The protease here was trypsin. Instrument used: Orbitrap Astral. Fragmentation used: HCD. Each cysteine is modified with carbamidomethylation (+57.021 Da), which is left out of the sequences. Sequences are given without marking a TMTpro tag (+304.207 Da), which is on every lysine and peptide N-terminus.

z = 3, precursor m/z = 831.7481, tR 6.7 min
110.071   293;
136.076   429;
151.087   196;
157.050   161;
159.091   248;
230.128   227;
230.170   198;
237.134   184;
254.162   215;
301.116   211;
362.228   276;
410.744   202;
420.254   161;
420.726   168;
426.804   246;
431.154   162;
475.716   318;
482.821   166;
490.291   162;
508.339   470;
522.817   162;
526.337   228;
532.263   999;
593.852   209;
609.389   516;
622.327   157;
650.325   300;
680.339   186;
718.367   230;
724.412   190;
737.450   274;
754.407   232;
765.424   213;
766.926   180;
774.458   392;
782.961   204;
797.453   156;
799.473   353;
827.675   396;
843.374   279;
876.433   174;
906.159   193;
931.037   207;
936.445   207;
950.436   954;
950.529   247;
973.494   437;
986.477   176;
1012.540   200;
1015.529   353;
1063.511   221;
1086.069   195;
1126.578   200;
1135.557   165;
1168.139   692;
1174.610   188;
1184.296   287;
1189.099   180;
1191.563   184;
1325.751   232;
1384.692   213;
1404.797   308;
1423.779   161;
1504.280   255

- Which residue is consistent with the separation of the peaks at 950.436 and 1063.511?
  The observed gap, 113.075, agrees with the residue mass of leucine or isoleucine (L/I), 113.084.

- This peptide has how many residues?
  Number of residues: 17.

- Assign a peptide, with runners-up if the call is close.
  - GQCGENLAWASYDQTGK: very strong

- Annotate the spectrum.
  imm(Y) = 136.08, imm(W) = 159.09, b2 = 490.29, y2 = 508.34, y3 = 609.39, a3 = 622.33, b3 = 650.33, y9^2 = 680.34, y4 = 737.45, b6 = 950.44, y6 = 1015.53, b7 = 1063.51

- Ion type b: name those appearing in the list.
  b2, b3, b6 and b7.

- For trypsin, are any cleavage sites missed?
  No missed sites.